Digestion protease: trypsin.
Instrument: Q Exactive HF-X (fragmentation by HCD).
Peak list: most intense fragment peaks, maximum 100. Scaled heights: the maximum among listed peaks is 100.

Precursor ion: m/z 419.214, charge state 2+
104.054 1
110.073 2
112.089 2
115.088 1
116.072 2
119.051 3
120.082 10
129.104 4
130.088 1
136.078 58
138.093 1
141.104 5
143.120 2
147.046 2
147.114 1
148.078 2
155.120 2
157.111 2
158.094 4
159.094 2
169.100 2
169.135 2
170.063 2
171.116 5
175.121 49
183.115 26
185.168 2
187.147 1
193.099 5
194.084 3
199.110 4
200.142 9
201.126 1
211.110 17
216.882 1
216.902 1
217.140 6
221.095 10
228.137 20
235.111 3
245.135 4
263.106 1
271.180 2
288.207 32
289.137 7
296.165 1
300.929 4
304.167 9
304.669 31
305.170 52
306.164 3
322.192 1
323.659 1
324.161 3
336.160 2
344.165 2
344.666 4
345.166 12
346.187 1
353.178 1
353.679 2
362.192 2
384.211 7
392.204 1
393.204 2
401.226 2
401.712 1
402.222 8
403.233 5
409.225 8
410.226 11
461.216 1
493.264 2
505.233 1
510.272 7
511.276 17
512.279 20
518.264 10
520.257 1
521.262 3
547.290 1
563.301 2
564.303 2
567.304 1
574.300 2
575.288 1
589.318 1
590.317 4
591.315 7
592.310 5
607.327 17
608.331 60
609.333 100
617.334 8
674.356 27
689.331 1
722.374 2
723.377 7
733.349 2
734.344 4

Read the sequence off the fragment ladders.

Neutral mass 836.413 Da (precursor m/z 419.214, 2+).

y series, reading in from the C-terminus, initial value water plus a proton (19.018):
y1 175.121: +156.103 = R
y2 288.207: +113.086 = L/I
y3 403.233: +115.026 = D
y4 518.264: +115.031 = D
y5 617.334: +99.070 = V
y6 674.356: +57.022 = G
Remainder from the last y ion to MH+: 163.06 = Y

The matched peptide is YGVDDIR, calculated mass 836.403 Da. Note that the steps do not separate L from I.

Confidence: 0.99
Peak annotations: 175.121: y1, 288.207: y2, 403.233: y3, 518.264: y4, 617.334: y5, 674.356: y6, 221.095: b2, 157.111: y1-18, 158.094: y1-17, 271.180: y2-17, 193.099: a2, 112.089: immonium R-17, 136.078: immonium Y